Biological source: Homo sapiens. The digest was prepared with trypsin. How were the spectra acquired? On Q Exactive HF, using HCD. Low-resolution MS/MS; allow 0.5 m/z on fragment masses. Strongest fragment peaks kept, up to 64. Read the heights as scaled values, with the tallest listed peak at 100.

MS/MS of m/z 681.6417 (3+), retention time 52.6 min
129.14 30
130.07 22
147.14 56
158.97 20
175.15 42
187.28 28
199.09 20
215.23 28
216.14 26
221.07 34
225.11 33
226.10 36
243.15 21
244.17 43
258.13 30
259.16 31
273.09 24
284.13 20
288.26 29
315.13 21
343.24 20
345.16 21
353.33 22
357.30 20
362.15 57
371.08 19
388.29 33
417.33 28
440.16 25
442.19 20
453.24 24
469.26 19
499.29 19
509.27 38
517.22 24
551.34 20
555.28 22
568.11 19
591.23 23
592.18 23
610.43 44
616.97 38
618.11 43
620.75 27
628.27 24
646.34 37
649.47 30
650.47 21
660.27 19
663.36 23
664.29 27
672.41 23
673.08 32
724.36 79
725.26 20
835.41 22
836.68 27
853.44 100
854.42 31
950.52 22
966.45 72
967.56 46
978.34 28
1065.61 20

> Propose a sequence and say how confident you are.
SSSAEESGQDVLENTFSQK - 99%

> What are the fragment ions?
129.14: y1-H2O
147.14: y1
175.15: b2
258.13: y2-NH3
315.13: b4-H2O
345.16: y3-NH3
362.15: y3
509.27: y4
591.23: b6
610.43: y5
660.27: b7-H2O or b13++
724.36: y6
725.26: y6 isotope
853.44: y7
854.42: y7 isotope
966.45: y8
967.56: y8 isotope
978.34: b10
1065.61: y9

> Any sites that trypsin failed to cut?
No missed cleavages.

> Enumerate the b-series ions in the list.
b2, b6 and b10.

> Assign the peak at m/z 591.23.
Identity of m/z 591.23: b6 - the first 6 residues (SSSAEE), charge 1+.

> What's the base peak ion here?
Assignment for m/z 853.44: y7, i.e. the last 7 residues (ENTFSQK), charge 1+.